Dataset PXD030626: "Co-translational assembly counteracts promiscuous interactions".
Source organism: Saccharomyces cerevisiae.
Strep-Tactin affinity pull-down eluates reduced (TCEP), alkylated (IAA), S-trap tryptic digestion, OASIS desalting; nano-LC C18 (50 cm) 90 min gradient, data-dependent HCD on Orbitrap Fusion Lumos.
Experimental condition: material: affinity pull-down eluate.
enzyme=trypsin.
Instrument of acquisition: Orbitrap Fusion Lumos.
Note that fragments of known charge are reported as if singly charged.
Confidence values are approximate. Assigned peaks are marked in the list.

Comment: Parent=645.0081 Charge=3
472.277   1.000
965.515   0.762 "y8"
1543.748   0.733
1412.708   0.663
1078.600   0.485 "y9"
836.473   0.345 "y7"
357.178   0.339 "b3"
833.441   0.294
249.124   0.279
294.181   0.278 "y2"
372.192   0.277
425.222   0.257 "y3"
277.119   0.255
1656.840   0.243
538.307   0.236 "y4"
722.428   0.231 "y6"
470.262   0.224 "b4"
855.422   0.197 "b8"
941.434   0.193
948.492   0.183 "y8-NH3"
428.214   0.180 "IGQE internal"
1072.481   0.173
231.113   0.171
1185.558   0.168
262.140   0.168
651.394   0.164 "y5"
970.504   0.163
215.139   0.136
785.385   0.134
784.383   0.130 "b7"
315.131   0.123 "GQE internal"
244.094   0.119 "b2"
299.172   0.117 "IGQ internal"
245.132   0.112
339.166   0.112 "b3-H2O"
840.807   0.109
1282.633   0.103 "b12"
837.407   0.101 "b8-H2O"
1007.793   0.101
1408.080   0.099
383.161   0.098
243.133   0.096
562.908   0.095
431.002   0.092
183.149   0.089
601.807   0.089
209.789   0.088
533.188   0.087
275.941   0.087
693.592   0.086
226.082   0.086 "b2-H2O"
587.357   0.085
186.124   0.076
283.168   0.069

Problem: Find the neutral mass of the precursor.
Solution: Result 1932.002 Da; calc: (m/z − 1.00728) × 3.

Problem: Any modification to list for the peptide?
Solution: No, none to report.

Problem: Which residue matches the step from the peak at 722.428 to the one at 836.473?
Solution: Delta = 114.045; match: asparagine (N) (residue mass 114.043).

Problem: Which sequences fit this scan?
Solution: QDIIGQEALENALLMFK (confidence 99%)

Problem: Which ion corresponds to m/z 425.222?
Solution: The ion y3 accounts for m/z 425.222: the last 3 residues (MFK), charge 1+.

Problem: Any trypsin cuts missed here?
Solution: Zero missed sites.